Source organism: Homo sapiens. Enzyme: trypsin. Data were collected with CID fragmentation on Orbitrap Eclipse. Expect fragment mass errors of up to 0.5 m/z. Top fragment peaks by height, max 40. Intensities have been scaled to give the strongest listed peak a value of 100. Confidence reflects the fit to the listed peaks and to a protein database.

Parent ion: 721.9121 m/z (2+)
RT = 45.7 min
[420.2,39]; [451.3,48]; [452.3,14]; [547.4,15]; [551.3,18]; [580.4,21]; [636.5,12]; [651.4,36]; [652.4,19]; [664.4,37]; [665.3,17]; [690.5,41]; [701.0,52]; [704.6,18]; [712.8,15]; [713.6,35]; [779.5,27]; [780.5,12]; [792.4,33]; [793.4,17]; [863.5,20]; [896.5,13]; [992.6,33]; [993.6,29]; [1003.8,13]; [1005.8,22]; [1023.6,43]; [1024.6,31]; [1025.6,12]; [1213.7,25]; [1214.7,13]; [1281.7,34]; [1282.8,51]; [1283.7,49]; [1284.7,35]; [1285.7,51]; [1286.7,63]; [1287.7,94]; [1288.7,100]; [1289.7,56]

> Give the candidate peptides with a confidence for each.
[TMTpro]-DMLQAEK[TMTpro]
Reliability: firm, 99%

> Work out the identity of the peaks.
b1 at 420.2 | y1 at 451.3 | y1 13C at 452.3 | b2 at 551.3 | y2 at 580.4 | y3 at 651.4 | y3 13C at 652.4 | b3 at 664.4 | b3 13C at 665.3 | precursor-H2O^2+ at 712.8 | y4 at 779.5 | y4 13C at 780.5 | b4 at 792.4 | b4 13C at 793.4 | b5 at 863.5 | b6 at 992.6 | y6 at 1023.6 | y6 13C at 1024.6

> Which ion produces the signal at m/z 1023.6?
The peak at m/z 1023.6 is the ion y6, which here means the last 6 residues (MLQAEK), charge 1+.

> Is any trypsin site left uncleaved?
No.